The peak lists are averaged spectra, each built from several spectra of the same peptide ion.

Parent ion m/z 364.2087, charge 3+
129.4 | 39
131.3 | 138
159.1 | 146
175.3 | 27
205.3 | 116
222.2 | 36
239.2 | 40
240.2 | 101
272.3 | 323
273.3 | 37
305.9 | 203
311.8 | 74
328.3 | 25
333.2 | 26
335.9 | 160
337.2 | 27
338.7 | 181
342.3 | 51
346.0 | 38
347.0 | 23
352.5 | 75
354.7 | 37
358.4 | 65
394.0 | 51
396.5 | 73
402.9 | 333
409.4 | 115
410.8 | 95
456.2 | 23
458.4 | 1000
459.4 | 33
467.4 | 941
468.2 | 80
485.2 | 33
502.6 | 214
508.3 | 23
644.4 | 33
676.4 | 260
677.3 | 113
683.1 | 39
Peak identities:
  175.3 y1
  272.3 y2
  409.4 y3
  205.3 y3 2+
  676.4 y6
  338.7 y6 2+
  402.9 y7 2+
  502.6 y9 2+
  159.1 b2
  677.3 y6 M+1
Plausible peptides:
1. SAQKPGLHPR: very high, 99%
Molecular formula: C47H79N17O13 | Share of listed intensity explained: 34% | Source protein: Ribosomal RNA large subunit methyltransferase F (rlmF, P75782) | Residues: 2-11 | Organism: Escherichia coli | Order not fixed by the main ion series: P5-L7

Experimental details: Taxon: Escherichia coli. Acquired with CID fragmentation. Fragment masses are of low resolution, good to about 0.5 m/z.